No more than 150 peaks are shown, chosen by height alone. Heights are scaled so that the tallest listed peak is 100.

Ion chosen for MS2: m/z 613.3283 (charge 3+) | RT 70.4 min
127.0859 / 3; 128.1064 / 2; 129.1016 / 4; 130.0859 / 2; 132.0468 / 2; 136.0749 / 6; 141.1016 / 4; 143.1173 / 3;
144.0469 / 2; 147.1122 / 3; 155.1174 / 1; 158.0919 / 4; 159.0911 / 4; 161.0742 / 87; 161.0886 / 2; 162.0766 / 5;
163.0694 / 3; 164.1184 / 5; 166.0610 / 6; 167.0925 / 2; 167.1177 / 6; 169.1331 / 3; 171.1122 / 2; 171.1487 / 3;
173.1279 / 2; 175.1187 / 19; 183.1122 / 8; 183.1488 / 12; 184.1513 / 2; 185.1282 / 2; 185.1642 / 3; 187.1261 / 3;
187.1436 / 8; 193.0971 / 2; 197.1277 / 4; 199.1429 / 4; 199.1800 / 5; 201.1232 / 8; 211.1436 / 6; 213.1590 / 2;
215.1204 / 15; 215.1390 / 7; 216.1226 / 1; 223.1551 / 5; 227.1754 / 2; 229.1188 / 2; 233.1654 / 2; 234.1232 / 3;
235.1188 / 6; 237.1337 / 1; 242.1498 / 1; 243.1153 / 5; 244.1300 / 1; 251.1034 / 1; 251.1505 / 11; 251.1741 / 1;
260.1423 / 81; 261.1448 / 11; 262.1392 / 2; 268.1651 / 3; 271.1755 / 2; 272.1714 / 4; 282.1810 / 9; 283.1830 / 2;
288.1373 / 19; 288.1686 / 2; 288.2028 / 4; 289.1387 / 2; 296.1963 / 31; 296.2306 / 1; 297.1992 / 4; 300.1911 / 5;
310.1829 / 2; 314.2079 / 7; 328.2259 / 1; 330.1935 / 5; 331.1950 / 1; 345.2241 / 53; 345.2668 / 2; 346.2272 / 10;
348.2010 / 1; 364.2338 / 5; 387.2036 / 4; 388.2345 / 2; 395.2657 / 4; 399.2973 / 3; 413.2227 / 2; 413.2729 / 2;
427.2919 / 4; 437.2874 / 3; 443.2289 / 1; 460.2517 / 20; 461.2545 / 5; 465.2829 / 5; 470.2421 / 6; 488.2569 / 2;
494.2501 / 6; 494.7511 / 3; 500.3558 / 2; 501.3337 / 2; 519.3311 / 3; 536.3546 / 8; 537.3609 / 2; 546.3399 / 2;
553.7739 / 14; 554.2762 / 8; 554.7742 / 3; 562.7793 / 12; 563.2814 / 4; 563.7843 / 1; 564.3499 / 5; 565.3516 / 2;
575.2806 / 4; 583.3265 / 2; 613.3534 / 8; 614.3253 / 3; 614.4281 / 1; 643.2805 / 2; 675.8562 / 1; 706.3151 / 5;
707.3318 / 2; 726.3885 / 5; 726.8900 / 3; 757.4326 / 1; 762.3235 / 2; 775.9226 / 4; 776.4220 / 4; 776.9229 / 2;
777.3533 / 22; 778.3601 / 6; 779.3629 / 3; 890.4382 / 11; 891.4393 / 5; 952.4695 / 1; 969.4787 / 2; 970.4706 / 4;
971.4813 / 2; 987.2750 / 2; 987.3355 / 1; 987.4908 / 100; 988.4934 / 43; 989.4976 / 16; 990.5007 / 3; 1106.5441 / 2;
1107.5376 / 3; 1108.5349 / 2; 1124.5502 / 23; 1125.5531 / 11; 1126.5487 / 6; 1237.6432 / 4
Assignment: (cam)-MVVTLIHPIAMDDGLR
Confidence: moderate
Alternative assignments: -
Observed mass: 1836.963 Da
Assignments: 143.1173 (int(GL-28)) | 158.0919 (y1-17) | 161.0742 (a1) | 162.0766 (a1 M+1) | 171.1122 (int(GL)) | 171.1487 (int(VV-28)) | 173.1279 (int(VT-28)) | 175.1187 (y1) | 183.1122 (int(VT-18)) | 183.1488 (int(PI-28)) | 184.1513 (int(PI-28) M+1) | 185.1282 (int(IA)) | 187.1436 (int(TL-28)) | 197.1277 (int(TL-18)) | 199.1429 (int(VV)) | 199.1800 (int(LI-28)) | 201.1232 (int(VT)) | 211.1436 (int(PI)) | 215.1390 (int(TL)) | 223.1551 (int(IH-28)) | 227.1754 (int(LI)) | 235.1188 (int(HP)) | 251.1505 (int(IH)) | 260.1423 (a2) | 261.1448 (a2 M+1) | 271.1755 (y2-17) | 282.1810 (int(PIA)) | 283.1830 (int(PIA) M+1) | 288.1373 (b2) | 288.2028 (y2) | 289.1387 (b2 M+1) | 296.1963 (int(VTL-18)) | 297.1992 (int(VTL-18) M+1) | 300.1911 (int(VVT)) | 314.2079 (int(VTL)) | 345.2241 (y3) | 346.2272 (y3 M+1) | 348.2010 (int(IHP)) | 364.2338 (int(LIH)) | 387.2036 (b3) | 413.2227 (int(PIAM)) | 413.2729 (int(VVTL)) | 427.2919 (int(VTLI)) | 443.2289 (y4-17) | 460.2517 (y4) | 461.2545 (y4 M+1) | 465.2829 (int(TLIH)) | 470.2421 (b4-18) | 488.2569 (b4) | 494.2501 (y9^2+) | 494.7511 (y9^2+ M+1) | 553.7739 (y10-18^2+) | 554.2762 (y10-18^2+ M+1) | 554.7742 (y10-18^2+ M+2) | 562.7793 (y10^2+) | 563.2814 (y10^2+ M+1) | 563.7843 (y10^2+ M+2) | 575.2806 (y5) | 583.3265 (b5-18) | 675.8562 (y12^2+) | 706.3151 (y6) | 726.3885 (y13^2+) | 726.8900 (y13^2+ M+1) | 775.9226 (y14^2+) | 776.4220 (y14^2+ M+1) | 776.9229 (y14^2+ M+2) | 777.3533 (y7) | 778.3601 (y7 M+1) | 779.3629 (y7 M+2) | 890.4382 (y8) | 891.4393 (y8 M+1) | 969.4787 (y9-18) | 970.4706 (y9-17) | 971.4813 (y9-17 M+1) | 987.4908 (y9) | 988.4934 (y9 M+1) | 989.4976 (y9 M+2) | 990.5007 (y9 M+3) | 1106.5441 (y10-18) | 1107.5376 (y10-18 M+1) | 1108.5349 (y10-18 M+2) | 1124.5502 (y10) | 1125.5531 (y10 M+1) | 1126.5487 (y10 M+2) | 1237.6432 (y11)

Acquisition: The sample originates from Escherichia coli. Protein digestion was performed with trypsin. Instrument: Q Exactive (fragmentation by HCD).